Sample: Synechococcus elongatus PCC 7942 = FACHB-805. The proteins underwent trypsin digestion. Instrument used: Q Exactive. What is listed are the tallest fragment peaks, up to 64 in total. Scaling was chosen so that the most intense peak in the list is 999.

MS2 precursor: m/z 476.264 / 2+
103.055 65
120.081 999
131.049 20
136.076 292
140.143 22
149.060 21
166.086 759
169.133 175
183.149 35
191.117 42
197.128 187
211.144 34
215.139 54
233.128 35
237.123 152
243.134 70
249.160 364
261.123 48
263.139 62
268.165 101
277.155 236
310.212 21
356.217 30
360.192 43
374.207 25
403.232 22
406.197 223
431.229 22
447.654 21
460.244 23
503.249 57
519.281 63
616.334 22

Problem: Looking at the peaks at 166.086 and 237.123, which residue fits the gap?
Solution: The gap amounts to 71.037; the matching residue is alanine (A) at residue mass 71.037.

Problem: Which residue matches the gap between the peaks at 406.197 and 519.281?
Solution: Gap: 113.084 | Match: leucine or isoleucine (L/I) | Residue mass: 113.084

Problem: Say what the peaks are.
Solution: 166.086 y1, 237.123 y2, 277.155 b2, 406.197 b3, 519.281 b4, 616.334 b5, 249.160 a2, 169.133 internal PV-28, 183.149 internal LP-28, 197.128 internal PV, 211.144 internal LP, 215.139 internal IE-28, 243.134 internal IE, 268.165 internal PVA, 310.212 internal LPV, 356.217 internal IEL, 120.081 imm F, 136.076 imm Y

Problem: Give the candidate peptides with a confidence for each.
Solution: YIELPVAF - 99%

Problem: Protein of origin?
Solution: Protein SphX (sphX, P39665), residues 108 to 115.

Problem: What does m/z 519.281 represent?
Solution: m/z 519.281 is identified as b4, representing the first 4 residues (YIEL), charge 1+.

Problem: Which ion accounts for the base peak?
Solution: Peak m/z 120.081 -> imm F: the immonium ion of phenylalanine.